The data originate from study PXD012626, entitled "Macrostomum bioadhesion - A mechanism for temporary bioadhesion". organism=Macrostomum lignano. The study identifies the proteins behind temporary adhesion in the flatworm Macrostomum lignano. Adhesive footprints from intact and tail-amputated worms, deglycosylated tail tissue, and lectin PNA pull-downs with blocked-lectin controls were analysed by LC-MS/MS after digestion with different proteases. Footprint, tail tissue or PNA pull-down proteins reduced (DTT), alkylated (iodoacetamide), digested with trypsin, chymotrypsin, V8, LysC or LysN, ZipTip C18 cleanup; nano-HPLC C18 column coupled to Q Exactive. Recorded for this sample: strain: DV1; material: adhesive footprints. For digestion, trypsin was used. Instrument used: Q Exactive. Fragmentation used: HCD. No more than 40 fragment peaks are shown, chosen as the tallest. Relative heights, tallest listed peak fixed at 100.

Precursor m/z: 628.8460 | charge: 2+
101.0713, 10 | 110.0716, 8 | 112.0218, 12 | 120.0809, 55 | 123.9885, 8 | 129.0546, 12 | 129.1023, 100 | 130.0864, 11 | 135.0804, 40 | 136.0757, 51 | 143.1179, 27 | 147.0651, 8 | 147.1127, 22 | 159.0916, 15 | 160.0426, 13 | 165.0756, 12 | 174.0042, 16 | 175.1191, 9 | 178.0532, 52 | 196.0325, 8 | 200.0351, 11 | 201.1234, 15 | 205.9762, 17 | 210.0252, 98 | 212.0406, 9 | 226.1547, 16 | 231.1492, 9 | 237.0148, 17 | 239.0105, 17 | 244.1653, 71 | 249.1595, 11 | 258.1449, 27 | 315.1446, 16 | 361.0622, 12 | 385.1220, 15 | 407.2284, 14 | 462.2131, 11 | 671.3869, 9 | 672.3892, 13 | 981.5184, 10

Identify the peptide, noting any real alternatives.
#1 KFWQIFYPK - almost certain

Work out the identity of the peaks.
- 147.11: y1
- 244.17: y2
- 407.23: y3
- 981.52: y7
- 129.10: y1-18
- 130.09: y1-17
- 226.15: y2-18
- 462.21: FWQ internal
- 101.07: imm Q
- 120.08: imm F
- 136.08: imm Y
- 159.09: imm W

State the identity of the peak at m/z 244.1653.
The annotation at m/z 244.1653 is y2, which stands for the last 2 residues (PK), charge 1+.

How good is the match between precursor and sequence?
From the calculated m/z, 628.8450, an error of +1.7 ppm follows.